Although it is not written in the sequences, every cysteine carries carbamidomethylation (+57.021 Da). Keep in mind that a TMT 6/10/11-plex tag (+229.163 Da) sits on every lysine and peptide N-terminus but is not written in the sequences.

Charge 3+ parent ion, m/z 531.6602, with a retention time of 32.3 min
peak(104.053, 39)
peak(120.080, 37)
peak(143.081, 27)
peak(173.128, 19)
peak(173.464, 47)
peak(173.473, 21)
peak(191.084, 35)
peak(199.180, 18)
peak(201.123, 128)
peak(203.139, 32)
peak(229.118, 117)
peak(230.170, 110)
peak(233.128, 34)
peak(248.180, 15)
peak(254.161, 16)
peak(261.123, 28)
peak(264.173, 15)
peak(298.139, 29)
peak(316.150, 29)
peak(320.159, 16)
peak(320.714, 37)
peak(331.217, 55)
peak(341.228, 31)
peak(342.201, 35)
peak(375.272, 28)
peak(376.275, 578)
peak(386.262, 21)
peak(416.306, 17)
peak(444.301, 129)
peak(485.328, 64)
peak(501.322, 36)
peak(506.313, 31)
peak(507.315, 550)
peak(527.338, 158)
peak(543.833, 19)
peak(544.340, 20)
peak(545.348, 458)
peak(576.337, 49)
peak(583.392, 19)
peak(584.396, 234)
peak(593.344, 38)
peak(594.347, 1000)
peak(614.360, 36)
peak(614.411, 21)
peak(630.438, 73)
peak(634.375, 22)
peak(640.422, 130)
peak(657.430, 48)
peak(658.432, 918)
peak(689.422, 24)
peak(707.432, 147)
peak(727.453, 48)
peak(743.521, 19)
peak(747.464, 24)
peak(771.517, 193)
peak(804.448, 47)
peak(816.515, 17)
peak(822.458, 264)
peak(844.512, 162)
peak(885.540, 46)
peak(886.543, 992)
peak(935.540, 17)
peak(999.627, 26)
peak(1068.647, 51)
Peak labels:
104.053	immonium M
173.128	internal LS-CO
201.123	internal LS
229.118	internal ID
230.170	intact tag
254.161	y2++
298.139	internal DLS-H2O
316.150	internal DLS
331.217	b1+
342.201	internal LID
376.275	y1+
416.306	a2+
444.301	b2+
507.315	y2+
527.338	b3-H2O+
545.348	b3+
576.337	y3-H2O+
594.347	y3+
630.438	a4+
640.422	b4-H2O+
658.432	b4+
689.422	y4-H2O+
707.432	y4+
743.521	a5+
771.517	b5+
804.448	y5-H2O+
822.458	y5+
886.543	b6+
935.540	y6+
999.627	b7+
1068.647	b8-H2O+
Putative IDs: {"TITLIDLSMK": 0.99}
Mods: only the fixed ones | Calculated mass: 1591.9625 Da | Organism: Chaetomium thermophilum | Measured neutral mass: 1591.959 Da

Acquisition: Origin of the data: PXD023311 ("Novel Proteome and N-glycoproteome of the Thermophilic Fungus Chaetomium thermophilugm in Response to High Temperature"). The sample was obtained from Thermochaetoides thermophila. The sample: strain: CGMCC 3.17990; material: mycelium; medium: CCM medium; time: 3 days growth; temperature: 30, 50 and 55 °C mixed in one TMT set; fraction: 2. Digestion enzyme: trypsin. The measurements used Q Exactive Plus as the mass spectrometer and HCD for fragmentation.